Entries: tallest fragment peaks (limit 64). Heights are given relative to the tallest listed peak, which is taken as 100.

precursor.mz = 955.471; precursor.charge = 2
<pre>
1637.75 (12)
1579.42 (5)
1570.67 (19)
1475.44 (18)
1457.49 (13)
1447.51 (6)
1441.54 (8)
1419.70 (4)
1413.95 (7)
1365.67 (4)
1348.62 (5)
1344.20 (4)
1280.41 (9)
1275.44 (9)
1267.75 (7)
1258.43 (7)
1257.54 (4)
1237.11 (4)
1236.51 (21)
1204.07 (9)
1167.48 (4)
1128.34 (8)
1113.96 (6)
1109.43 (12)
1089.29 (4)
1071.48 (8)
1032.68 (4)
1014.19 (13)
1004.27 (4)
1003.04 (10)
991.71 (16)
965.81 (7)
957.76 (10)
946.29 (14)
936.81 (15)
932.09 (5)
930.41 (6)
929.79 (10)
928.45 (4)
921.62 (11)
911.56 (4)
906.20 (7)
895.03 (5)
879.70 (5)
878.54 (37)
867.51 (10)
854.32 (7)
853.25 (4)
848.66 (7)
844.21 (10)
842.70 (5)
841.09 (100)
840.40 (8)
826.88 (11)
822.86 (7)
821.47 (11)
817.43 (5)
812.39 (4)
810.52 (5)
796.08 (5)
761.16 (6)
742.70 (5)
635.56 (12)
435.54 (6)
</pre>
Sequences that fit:
1) IGTGDTEC(+71.04)ALGGETVLFR [90%]
Explained intensity: 33%
Backbone bonds with an ion: 7 of 17
Protein match: Acetyl-CoA synthase subunit gamma (CPZ25_018695, A0A4V1GMH0)
Position in protein: 66-83
Species: Eubacterium maltosivorans
Peak assignments:
y3 435.54
y5 635.56
y7 821.47
y8 878.54
y8 isotope 879.70
prec-H2O^2 946.29
y9 991.71
b10 1032.68
b11-H2O 1071.48
b12-H2O 1128.34
y11 1236.51
b13-H2O 1257.54
b13 1275.44
y12 1365.67
b15-H2O 1457.49
b15 1475.44
b16-H2O 1570.67

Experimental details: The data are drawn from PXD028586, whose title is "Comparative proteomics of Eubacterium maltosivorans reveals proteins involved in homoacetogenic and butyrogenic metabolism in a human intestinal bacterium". The sample was sourced from Eubacterium maltosivorans. Eubacterium maltosivorans, a human intestinal acetogen, was grown on lactate plus acetate, on H2/CO2, or on glucose to find proteins involved in lactate use and in the Wood-Ljungdahl pathway. Cell proteomes from each growth condition (three biological replicates each) were compared. Sample details: material: cells; time: late exponential phase. Digestion protease: trypsin. Instrument: LTQ Orbitrap, CID. Expect fragment mass errors of up to 0.5 m/z.